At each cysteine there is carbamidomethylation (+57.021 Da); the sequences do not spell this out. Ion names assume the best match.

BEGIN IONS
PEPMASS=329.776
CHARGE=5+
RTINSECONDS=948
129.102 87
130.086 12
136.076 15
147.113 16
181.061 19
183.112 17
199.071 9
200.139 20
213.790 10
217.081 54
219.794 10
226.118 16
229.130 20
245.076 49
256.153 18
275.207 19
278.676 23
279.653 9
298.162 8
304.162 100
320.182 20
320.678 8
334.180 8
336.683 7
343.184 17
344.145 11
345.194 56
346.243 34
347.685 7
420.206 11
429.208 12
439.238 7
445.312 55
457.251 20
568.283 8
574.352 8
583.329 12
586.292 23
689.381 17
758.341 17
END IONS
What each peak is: {"147.11": "y1", "275.21": "y2", "346.24": "y3", "445.31": "y4", "574.35": "y5", "689.38": "y6", "345.19": "y6(2+)", "457.25": "b4", "229.13": "b4(2+)", "586.29": "b5", "343.18": "b6(2+)", "429.21": "b8(2+)", "129.10": "y1-H2O", "130.09": "y1-NH3", "278.68": "y5-H2O(2+)", "336.68": "y6-NH3(2+)", "439.24": "b4-H2O", "568.28": "b5-H2O", "334.18": "b6-H2O(2+)", "420.21": "b8-H2O(2+)", "200.14": "int AK", "217.08": "int DE-CO", "245.08": "int DE", "344.15": "int DEV"}
Top candidate: RKGDEVDGVDEVAKK (confidence 99%)
Elemental formula: C68H117N21O26; Calculated mass: 1643.8479 Da; Share of listed intensity explained: 67%; Backbone bonds with an ion: 10 of 14; Protein match: Poly [ADP-ribose] polymerase 1 (PARP1, P09874); Protein positions: 208-222; Measured neutral mass: 1643.844 Da; Stretches of unproven order: R1-D4, D7-G8

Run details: The sample analysed here came from Homo sapiens. Experimental condition: method: label-free. Protein digestion was performed with trypsin. Frag. method: HCD.